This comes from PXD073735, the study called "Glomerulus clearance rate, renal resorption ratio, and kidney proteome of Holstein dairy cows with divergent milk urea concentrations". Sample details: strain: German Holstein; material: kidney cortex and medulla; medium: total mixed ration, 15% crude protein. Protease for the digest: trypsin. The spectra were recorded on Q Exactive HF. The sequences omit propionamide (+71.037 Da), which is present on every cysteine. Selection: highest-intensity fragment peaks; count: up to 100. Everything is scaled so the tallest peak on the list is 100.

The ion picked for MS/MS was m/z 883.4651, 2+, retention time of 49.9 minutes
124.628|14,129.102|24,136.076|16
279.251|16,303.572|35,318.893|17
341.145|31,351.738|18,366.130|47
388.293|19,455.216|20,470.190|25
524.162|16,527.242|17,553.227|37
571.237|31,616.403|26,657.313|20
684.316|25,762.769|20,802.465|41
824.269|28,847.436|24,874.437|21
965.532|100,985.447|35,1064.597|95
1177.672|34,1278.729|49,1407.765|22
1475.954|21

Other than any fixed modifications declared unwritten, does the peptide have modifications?
No.

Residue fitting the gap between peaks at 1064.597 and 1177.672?
The observed gap, 113.075, agrees with the residue mass of leucine or isoleucine (L/I), 113.084.

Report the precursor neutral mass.
1764.916 Da, i.e. (m/z − 1.00728) × 2.

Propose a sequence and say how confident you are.
AGTEETIVYADIDLKK
Conf.: confident
Lower-ranked matches: -

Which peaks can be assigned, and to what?
* 965.532 = y8
* 1064.597 = y9
* 1278.729 = y11
* 802.465 = y7
* 1177.672 = y10
* 341.145 = b4-18
* 571.237 = b6-18
* 616.403 = y5
* 470.190 = b5-18
* 684.316 = b7-18
* 129.102 = y1-18
* 1407.765 = y12
* 388.293 = y3
* 136.076 = Imm-Y

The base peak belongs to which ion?
m/z 965.532 is due to y8, that is, the last 8 residues (YADIDLKK), charge 1+.

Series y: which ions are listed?
y3, y5, y7, y8, y9, y10, y11 and y12.